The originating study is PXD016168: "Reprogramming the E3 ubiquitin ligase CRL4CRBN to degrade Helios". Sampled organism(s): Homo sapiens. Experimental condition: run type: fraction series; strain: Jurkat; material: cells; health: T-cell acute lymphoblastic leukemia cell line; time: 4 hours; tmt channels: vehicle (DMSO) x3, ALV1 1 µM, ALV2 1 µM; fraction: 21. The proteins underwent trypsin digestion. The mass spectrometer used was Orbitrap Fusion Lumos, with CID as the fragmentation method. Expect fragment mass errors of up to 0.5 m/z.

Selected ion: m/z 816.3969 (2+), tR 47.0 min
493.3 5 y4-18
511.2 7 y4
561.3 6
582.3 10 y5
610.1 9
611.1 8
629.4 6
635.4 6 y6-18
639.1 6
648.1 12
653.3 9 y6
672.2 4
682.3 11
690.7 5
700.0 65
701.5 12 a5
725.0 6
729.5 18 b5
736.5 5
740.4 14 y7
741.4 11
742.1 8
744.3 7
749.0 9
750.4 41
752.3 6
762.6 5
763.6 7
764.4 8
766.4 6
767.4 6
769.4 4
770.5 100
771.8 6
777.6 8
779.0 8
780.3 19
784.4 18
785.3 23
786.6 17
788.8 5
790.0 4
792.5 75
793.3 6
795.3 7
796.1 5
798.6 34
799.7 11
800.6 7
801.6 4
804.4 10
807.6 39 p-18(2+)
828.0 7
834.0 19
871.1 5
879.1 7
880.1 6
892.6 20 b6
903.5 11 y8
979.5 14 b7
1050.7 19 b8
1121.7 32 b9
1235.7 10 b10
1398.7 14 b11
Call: [+229.1629]-TQNGVYSAANYTN
Est. probability: 0.99
Lower-ranked matches: n/a
Modified residues: a TMT 6/10/11-plex tag on the N-terminus | Elemental formula: C67[13C]4H107N18[15N]O25 | Calculated mass: 1630.7790 Da | Share of listed intensity explained: 26% | Source protein: Probable ATP-dependent RNA helicase DDX5 (DDX5, P17844) | Position in protein: 530-542 | Protein's organism: Homo sapiens | Measured neutral mass: 1630.779 Da | Specificity: one end was not made by the enzyme | Stretches of unproven order: T1-V5, T12-N13